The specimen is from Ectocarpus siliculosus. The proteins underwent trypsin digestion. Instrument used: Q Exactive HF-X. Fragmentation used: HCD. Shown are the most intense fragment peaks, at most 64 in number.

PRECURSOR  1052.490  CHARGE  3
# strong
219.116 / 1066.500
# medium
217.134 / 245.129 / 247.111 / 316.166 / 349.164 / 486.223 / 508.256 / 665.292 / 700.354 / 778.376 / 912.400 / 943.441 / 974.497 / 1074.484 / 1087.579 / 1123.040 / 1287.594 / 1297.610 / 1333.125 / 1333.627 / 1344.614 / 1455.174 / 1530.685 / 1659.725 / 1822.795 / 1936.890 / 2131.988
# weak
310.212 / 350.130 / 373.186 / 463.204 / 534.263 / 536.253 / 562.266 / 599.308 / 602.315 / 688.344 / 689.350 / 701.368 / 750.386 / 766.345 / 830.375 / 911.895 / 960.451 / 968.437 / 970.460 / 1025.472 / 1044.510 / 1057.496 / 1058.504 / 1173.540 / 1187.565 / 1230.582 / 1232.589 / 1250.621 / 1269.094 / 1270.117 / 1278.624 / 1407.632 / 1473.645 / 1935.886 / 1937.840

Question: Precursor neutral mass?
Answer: First m/z − 1.00728, then × 3: 3154.448 Da.

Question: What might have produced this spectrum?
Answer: M(+15.99)VPFAGYELPVLYEGEGGGVMNETLHC(+57.02)R(+14.02)
Estimated probability: 0.90
Alternative assignments: -

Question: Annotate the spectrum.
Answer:
219.116  a(2)
1066.500  y(19)++
217.134  int PF-CO
245.129  int PF
1333.627  y(24)++ M+1
1530.685  y(14)
1344.614  y(12)
2131.988  y(19)
1455.174  y(26)++
247.111  b(2)
316.166  a(3)
665.292  int PFAGYE
1822.795  y(16)
1074.484  y(8)
486.223  y(3)
1659.725  y(15)
349.164  y(2)
1333.125  y(24)++
1297.610  y(23)++
943.441  y(7)
1123.040  y(20)++
700.354  y(5)
1287.594  y(11)
1936.890  y(17) M+1
912.400  y(16)++ M+1
536.253  int PFAGY
373.186  int PFAG
1187.565  y(21)++
970.460  y(26)+++
1230.582  y(10)
310.212  int LPV
1057.496  y(19)-H2O++
968.437  y(17)++
1935.886  y(17)
599.308  y(4)
562.266  b(5)
1269.094  y(22)++
911.895  y(16)++
830.375  y(15)++
1173.540  y(9)
602.315  int PVLYE
1473.645  y(13)